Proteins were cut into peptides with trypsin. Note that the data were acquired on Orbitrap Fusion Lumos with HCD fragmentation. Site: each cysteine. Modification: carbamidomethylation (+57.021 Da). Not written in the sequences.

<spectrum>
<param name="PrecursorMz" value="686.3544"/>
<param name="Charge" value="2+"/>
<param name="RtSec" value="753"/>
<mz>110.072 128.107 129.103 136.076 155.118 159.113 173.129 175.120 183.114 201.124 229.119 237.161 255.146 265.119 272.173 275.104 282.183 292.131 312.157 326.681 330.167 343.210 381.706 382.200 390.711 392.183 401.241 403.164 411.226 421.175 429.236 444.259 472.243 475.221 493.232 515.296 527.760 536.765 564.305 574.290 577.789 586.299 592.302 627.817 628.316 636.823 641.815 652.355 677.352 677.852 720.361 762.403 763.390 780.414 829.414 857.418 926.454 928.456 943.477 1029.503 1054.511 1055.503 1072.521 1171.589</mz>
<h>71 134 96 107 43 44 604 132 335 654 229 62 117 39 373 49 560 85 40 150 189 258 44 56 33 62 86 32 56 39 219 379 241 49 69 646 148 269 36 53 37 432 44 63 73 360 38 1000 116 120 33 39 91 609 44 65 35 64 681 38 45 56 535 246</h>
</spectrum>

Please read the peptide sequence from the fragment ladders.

The precursor's neutral mass is 1370.694 Da, given m/z 686.3544 and charge 2+.

The y series goes from the C-terminus, and its starting value is water plus a proton (19.018):
y1 175.120: +156.102 = R
y2 272.173: +97.053 = P
y3 343.210: +71.037 = A
y4 444.259: +101.049 = T
y5 515.296: +71.037 = A
y6 652.355: +137.059 = H
y7 780.414: +128.059 = Q
y8 943.477: +163.063 = Y
y9 1072.521: +129.044 = E
y10 1171.589: +99.068 = V
Remainder from the last y ion to MH+: 200.11 = a mass that would fit L/I + S, or T + V

The b series is read from the N-terminus and starts from a proton (1.007):
b2 201.124: +200.117 = a mass that would fit L/I + S, or T + V
b4 429.236: +228.112 = a mass that would fit D + L/I, or E + V, or M + P
b5 592.302: +163.066 = Y
b6 720.361: +128.059 = Q
b7 857.418: +137.057 = H
b8 928.456: +71.038 = A
b9 1029.503: +101.047 = T
Final b -> MH+ less water: 324.19 = residues not identified by this step

The steps fix [200.117]VEYQHATAPR, where a mass stands for residues that they leave open.

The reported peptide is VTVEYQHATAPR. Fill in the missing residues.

200.117 = VT (calculated 200.116)
Peptide mass: 1370.694 Da (calculated).

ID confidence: 0.99
Annotation:
ion	m/z
immonium H	110.072
immonium Y	136.076
a2	173.129
y1	175.120
b2-H2O	183.114
b2	201.124
internal VE	229.119
y2-NH3	255.146
y2	272.173
b3-H2O	282.183
internal YQ	292.131
internal TVE-H2O	312.157
y6++	326.681
internal TVE	330.167
y3	343.210
y7-H2O++	381.706
y7-NH3++	382.200
y7++	390.711
internal VEY	392.183
a4	401.241
internal EYQ-H2O	403.164
b4-H2O	411.226
internal EYQ	421.175
b4	429.236
y4	444.259
y8++	472.243
internal TVEY	493.232
y5	515.296
y9-H2O++	527.760
y9++	536.765
a5	564.305
b5-H2O	574.290
y10-NH3++	577.789
y10++	586.299
b5	592.302
y11-H2O++	627.817
y11-H2O++ 13C	628.316
y11++	636.823
y6	652.355
precursor-H2O++	677.352
precursor-H2O++ 13C	677.852
b6	720.361
y7-H2O	762.403
y7-NH3	763.390
y7	780.414
b7	857.418
y8-NH3	926.454
b8	928.456
y8	943.477
b9	1029.503
y9-H2O	1054.511
y9-NH3	1055.503
y9	1072.521
y10	1171.589